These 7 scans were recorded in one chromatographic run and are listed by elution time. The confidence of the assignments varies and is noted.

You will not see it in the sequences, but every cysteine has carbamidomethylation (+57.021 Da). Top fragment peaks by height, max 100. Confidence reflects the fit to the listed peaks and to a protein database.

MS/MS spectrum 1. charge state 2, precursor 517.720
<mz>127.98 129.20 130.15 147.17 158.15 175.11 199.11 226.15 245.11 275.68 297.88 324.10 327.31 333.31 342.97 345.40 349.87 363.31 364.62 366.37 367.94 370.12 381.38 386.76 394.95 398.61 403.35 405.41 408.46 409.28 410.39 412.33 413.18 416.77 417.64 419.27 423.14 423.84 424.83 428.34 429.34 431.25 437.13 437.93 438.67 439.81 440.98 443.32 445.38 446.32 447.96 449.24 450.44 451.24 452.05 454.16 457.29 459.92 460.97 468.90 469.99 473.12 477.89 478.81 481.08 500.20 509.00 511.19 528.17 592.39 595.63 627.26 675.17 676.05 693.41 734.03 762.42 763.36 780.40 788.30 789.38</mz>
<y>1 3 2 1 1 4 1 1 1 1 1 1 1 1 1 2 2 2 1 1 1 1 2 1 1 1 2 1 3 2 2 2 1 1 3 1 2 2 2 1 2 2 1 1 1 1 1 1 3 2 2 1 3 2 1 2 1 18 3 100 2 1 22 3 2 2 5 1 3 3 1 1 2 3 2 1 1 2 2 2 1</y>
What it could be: no confident match

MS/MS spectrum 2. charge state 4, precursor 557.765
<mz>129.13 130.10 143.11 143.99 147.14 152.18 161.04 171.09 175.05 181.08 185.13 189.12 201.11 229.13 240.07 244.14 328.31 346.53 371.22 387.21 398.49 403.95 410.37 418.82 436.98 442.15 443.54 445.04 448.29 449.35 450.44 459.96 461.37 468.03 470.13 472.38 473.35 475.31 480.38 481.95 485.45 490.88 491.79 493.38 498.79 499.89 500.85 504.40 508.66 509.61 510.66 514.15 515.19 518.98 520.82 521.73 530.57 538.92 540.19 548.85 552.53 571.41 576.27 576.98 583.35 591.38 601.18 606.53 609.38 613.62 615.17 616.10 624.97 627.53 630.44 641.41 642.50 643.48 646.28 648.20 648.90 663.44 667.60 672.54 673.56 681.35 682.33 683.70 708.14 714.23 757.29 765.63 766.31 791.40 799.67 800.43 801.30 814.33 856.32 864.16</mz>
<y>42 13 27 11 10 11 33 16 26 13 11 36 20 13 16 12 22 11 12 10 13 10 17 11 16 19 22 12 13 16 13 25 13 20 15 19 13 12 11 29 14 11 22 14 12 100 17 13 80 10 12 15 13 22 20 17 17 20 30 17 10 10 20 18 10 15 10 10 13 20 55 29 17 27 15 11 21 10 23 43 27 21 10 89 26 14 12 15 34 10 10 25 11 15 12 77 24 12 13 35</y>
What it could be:
- STSQKS[+79.9663]DADDDTLERKPVR [0.85]
- STS[+79.9663]QKSDADDDTLERKPVR [0.10]
Too few site-determining ions to place the modification firmly.
What each peak is under the best match: 161.04 a2; 175.05 y1; 189.12 b2; 371.22 y3; 499.89 y8++; 615.17 y10++; 672.54 y11++; 708.14 y12++; 765.63 y13++; 814.33 b7; 864.16 y15-H3PO4++

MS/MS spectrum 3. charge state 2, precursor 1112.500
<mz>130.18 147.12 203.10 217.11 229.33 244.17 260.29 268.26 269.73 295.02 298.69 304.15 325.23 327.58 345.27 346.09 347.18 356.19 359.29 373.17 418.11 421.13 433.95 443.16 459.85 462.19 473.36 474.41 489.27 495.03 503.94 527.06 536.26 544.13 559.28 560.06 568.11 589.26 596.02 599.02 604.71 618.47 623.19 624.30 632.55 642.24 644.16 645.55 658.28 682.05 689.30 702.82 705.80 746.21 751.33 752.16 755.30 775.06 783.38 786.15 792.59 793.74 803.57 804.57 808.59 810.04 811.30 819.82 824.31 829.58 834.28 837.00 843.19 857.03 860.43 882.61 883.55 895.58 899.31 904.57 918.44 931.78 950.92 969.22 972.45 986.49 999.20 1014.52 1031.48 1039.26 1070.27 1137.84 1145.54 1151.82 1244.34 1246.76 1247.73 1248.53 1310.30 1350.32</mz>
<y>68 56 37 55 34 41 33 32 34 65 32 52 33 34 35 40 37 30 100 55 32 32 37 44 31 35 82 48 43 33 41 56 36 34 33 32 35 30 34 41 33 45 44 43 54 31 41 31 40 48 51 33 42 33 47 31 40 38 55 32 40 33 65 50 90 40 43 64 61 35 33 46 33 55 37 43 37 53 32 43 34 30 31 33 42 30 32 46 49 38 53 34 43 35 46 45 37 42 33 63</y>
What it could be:
- SSSENSGNNTTNNNNTDNVIK [0.99]
What each peak is: 147.12 y1 or a2; 260.29 y2; 359.29 y3; 373.17 b4-H2O; 473.36 y4; 689.30 y6; 803.57 y7; 1031.48 y9; 1145.54 y10; 1246.76 y11; 1247.73 y11 13C

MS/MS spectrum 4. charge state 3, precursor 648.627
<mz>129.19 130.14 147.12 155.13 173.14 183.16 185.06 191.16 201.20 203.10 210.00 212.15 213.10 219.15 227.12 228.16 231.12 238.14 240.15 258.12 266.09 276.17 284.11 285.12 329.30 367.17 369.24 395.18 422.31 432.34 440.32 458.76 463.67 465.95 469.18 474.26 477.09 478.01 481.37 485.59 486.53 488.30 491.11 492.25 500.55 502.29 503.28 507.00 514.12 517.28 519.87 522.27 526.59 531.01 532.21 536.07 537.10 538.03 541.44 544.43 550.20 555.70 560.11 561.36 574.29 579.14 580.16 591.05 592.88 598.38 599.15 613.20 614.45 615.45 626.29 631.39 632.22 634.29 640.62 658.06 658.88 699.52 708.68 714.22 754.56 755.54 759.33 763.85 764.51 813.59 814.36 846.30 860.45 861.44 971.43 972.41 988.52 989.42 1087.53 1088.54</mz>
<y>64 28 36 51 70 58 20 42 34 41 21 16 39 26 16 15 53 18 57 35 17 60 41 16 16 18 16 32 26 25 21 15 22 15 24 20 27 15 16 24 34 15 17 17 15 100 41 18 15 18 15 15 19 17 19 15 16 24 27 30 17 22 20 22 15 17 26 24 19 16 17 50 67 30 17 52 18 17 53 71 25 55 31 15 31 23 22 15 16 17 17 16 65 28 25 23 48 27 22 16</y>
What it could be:
- EATETSS[+79.9663]AVQTKEPEEK [0.65]
- EATETS[+79.9663]SAVQTKEPEEK [0.30]
Too few site-determining ions to place the modification firmly.
What each peak is under the best match: 129.19 y1-H2O; 147.12 y1; 173.14 a2; 201.20 b2; 203.10 y3++; 276.17 y2; 284.11 b3-H2O; 502.29 y4; 503.28 y4 13C; 532.21 b5; 544.43 y9++ or b11-H3PO4++; 614.45 y11-H3PO4++; 631.39 y5; 632.22 y5 13C; 759.33 y6 or b8-H3PO4; 860.45 y7; 861.44 y7 13C; 988.52 y8; 989.42 y8 13C; 1087.53 y9 or b11-H3PO4

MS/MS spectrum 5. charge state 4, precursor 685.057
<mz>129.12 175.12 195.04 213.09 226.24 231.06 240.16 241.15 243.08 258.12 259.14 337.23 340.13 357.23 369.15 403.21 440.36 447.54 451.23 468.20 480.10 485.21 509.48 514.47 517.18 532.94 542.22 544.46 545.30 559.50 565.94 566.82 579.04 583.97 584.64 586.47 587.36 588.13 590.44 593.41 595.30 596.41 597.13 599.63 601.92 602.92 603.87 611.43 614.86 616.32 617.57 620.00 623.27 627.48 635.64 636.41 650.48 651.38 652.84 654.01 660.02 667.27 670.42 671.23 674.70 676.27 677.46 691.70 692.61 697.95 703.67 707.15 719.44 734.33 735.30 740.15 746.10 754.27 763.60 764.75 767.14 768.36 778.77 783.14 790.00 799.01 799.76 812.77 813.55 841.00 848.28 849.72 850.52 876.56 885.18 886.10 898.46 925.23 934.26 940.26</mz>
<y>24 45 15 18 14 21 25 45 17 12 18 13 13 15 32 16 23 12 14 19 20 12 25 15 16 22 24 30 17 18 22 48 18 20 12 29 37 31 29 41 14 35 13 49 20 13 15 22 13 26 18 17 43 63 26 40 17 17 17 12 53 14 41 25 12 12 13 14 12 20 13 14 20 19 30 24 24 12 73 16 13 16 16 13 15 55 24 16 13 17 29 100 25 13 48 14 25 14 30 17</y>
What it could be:
- EEQQNNQATAGEHDASITRSS[+79.9663]LDR [0.30]
- EEQQNNQATAGEHDASITRS[+79.9663]SLDR [0.30]
- EEQQNNQATAGEHDAS[+79.9663]ITRSSLDR [0.25]
- EEQQNNQATAGEHDASIT[+79.9663]RSSLDR [0.10]
Too few site-determining ions to place the modification firmly.
What each peak is under the best match: 175.12 y1; 231.06 a2; 259.14 b2; 369.15 b3-H2O; 403.21 y3; 544.46 y10-H3PO4++; 599.63 y16+++; 623.27 y17+++; 670.42 y12-H3PO4++; 719.44 y12++ or b13++; 763.60 y14-H3PO4++; 799.01 y15-H3PO4++; 885.18 y17-H3PO4++; 898.46 y16++; 934.26 y17++

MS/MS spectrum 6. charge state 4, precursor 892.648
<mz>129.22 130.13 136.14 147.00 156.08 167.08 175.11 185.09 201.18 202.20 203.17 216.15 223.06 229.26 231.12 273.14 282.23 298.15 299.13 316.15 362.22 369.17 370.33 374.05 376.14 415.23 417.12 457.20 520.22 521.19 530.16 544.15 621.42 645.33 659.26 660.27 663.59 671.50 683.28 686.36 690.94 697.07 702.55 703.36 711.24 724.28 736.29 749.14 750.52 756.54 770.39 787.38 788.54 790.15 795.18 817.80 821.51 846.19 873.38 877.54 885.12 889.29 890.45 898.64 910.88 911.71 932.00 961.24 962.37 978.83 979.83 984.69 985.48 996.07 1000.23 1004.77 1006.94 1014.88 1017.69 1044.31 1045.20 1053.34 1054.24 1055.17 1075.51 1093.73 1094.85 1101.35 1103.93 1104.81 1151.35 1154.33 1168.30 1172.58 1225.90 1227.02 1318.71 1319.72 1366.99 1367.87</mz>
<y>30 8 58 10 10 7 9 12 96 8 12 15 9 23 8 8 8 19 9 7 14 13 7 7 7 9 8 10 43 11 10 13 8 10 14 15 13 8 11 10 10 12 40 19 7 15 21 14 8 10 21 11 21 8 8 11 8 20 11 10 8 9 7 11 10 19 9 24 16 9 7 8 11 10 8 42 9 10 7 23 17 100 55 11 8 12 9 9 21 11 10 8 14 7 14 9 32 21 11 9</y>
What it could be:
- DISANTTTS[+79.9663]FDETPSTEDEKPKSEGAEEESKK [0.40]
- DISANTTT[+79.9663]SFDETPSTEDEKPKSEGAEEESKK [0.25]
- DISANTTTSFDET[+79.9663]PSTEDEKPKSEGAEEESKK [0.10]
- DISANTT[+79.9663]TSFDETPSTEDEKPKSEGAEEESKK [0.10]
Too few site-determining ions to place the modification firmly.
What each peak is under the best match: 147.00 y1; 201.18 a2; 229.26 b2; 298.15 b3-H2O; 316.15 b3; 362.22 y3; 369.17 b4-H2O; 686.36 b7-NH3; 702.55 y19+++; 736.29 y20+++; 787.38 b8-NH3; 788.54 y14++; 846.19 y15++; 873.38 b9-H3PO4; 877.54 y8; 961.24 y17++; 1004.77 y18++; 1053.34 y19++; 1075.51 y10-H2O; 1093.73 y10; 1094.85 y10 13C; 1103.93 y20++; 1168.30 y21++; 1225.90 y22++; 1318.71 y12; 1319.72 y12 13C

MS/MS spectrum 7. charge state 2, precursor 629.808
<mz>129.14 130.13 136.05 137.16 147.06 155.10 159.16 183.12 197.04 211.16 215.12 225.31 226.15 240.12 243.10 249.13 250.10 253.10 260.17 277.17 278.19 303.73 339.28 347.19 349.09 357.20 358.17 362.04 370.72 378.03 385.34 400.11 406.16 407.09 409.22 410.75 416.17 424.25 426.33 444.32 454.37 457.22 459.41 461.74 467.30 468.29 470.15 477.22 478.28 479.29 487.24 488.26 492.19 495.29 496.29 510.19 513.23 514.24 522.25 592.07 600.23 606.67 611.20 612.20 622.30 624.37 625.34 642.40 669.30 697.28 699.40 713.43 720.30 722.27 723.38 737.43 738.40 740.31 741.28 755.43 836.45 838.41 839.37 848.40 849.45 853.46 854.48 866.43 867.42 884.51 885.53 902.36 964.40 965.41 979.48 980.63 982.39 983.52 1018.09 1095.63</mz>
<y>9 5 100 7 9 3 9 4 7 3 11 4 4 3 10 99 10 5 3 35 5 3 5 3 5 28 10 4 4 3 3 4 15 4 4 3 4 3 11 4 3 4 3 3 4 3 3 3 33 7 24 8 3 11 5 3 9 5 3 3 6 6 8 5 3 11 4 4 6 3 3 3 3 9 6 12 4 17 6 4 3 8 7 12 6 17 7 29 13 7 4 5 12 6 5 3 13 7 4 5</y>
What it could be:
- YLEIESS[+79.9663]PLK [0.65]
- YLEIES[+79.9663]SPLK [0.35]
Too few site-determining ions to place the modification firmly.
What each peak is under the best match: 129.14 y1-H2O; 147.06 y1; 243.10 y2-NH3; 249.13 a2; 260.17 y2; 277.17 b2; 357.20 y3; 358.17 y3 13C; 406.16 b3; 407.09 b3 13C; 426.33 y4-H3PO4; 513.23 y5-H3PO4; 611.20 y5; 642.40 y6-H3PO4; 722.27 y6-H2O; 723.38 y6-H2O 13C; 740.31 y6; 741.28 y6 13C; 755.43 y7-H3PO4; 853.46 y7; 854.48 y7 13C; 884.51 y8-H3PO4; 885.53 y8-H3PO4 13C; 902.36 b7; 964.40 y8-H2O; 982.39 y8; 983.52 y8 13C

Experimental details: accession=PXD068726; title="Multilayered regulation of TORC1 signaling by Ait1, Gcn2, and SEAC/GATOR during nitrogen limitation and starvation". The sample under study is from Saccharomyces cerevisiae. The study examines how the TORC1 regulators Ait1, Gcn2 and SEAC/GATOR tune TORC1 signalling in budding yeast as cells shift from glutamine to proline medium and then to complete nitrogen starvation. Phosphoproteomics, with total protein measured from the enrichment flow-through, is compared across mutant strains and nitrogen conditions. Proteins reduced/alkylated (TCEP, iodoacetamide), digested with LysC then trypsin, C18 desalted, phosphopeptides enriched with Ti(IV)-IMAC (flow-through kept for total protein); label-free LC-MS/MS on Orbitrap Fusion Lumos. Protease: trypsin. Instrument = Orbitrap Fusion Lumos. The fragment scans are low resolution (about ±0.5 m/z).